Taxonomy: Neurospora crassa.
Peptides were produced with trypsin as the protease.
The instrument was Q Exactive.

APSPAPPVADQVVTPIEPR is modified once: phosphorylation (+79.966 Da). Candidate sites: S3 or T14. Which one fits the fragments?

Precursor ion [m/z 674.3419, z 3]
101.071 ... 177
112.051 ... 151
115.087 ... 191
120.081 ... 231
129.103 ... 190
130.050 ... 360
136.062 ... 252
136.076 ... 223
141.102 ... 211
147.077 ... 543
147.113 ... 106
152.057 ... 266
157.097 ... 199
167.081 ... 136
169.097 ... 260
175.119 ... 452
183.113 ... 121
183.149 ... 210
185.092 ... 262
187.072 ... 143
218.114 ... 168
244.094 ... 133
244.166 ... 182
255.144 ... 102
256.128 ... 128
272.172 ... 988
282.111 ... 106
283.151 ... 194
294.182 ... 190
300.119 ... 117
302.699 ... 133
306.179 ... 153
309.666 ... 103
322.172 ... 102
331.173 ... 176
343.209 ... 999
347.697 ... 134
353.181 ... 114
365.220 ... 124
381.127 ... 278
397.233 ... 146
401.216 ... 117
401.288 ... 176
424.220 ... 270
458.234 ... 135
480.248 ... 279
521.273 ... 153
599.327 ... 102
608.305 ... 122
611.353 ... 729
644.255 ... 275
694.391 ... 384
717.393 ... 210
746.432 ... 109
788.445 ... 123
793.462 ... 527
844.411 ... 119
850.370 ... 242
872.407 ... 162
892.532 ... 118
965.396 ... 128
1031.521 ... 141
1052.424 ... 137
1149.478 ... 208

With the modification on T14 there is a fit to b5 at 424.220, b6 at 521.273 and b8 at 717.393; with it on S3 there is not. The site of modification is T14; the peptide is APSPAPPVADQVVT[Phospho]PIEPR.

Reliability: near certain, 99%
Ions assigned: immonium Q 101.071 | a2 141.102 | b2 169.097 | y1 175.119 | y2-NH3 255.144 | b3 256.128 | y2 272.172 | int. PPV 294.182 | y5²⁺ 306.179 | y6-H3PO4²⁺ 347.697 | b4 353.181 | int. APPV 365.220 | y7-H3PO4²⁺ 397.233 | y3 401.216 | b5 424.220 | int. PPVAD 480.248 | b6 521.273 | int. PPVADQ 608.305 | y5 611.353 | y6-H3PO4 694.391 | b8 717.393 | y7-H3PO4 793.462 | y8-H3PO4 892.532 | b11 1031.521